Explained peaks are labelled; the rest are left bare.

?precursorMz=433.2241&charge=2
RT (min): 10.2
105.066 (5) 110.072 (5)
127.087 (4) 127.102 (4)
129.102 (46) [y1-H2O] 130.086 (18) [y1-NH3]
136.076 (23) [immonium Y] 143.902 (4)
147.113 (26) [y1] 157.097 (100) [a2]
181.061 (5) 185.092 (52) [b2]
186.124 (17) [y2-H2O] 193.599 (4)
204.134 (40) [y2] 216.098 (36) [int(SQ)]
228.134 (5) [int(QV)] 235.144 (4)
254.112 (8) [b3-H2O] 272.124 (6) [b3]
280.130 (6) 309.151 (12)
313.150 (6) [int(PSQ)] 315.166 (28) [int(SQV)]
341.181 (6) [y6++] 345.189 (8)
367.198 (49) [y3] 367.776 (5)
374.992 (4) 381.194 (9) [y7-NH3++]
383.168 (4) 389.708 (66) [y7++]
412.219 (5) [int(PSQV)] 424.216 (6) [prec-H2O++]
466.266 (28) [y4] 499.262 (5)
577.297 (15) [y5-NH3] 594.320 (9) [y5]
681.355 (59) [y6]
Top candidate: SPSQVYGK - 99%
PTMs: none; Formula: C38H60N10O13; Bonds covered: 7 of 7; Taxon: Salmo salar; Observed mass: 864.434 Da; Residues the ladder does not order: none

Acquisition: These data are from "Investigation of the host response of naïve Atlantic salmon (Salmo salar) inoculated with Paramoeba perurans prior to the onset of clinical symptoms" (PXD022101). Sample from Salmo salar. Experimental condition: material: blood serum. Protein digestion was performed with trypsin. Mass spectrometer: Q Exactive. Fragmentation method: HCD.